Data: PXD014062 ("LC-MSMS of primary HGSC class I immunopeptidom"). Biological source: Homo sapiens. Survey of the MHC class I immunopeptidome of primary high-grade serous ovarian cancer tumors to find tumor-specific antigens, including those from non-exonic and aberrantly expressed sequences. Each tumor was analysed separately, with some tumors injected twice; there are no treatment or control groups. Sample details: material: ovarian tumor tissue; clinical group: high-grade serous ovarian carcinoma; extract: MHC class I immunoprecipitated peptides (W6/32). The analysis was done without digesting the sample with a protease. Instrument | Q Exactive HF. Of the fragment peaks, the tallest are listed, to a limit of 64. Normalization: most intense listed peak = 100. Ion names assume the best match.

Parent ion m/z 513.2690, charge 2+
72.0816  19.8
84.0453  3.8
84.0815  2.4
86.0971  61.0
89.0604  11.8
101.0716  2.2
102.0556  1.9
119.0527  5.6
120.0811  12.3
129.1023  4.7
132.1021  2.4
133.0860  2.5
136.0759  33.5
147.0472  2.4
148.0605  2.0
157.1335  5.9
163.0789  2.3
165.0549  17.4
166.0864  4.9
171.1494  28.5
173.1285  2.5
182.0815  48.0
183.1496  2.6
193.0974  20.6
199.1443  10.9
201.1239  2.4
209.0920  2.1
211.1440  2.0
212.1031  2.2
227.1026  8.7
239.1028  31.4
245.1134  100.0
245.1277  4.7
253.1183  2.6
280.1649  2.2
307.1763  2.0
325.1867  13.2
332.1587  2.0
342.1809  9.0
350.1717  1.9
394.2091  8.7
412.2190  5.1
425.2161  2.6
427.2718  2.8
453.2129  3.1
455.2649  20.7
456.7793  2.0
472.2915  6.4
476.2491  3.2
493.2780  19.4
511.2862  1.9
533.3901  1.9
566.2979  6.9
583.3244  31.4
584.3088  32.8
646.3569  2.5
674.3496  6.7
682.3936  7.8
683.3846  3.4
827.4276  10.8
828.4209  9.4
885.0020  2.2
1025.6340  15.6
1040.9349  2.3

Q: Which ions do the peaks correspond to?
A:
| m/z | ion |
|---|---|
| 72.0816 | immonium V |
| 86.0971 | immonium L/I |
| 136.0759 | immonium Y |
| 182.0815 | y1 |
| 212.1031 | b2 |
| 239.1028 | y2 |
| 307.1763 | b3-H2O |
| 325.1867 | b3 |
| 332.1587 | internal-SVY-H2O |
| 350.1717 | internal-SVY |
| 394.2091 | b4-H2O |
| 412.2190 | b4 |
| 493.2780 | b5-H2O |
| 511.2862 | b5 |
| 646.3569 | a6 |
| 674.3496 | b6 |
| 827.4276 | b8-NH3 |

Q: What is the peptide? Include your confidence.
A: NPISVYIGY
How sure: near certain

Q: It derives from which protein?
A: Membrane-spanning 4-domains subfamily A member 4A (MS4A4A, Q96JQ5), residues 95 to 103.

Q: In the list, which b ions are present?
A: b2, b3, b4, b5 and b6.

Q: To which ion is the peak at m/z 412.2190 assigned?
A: The peak at m/z 412.2190 belongs to b4, i.e. the first 4 residues (NPIS), charge 1+.

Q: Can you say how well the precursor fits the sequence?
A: The theoretical value, m/z 513.2687, yields a relative error of +0.5 ppm.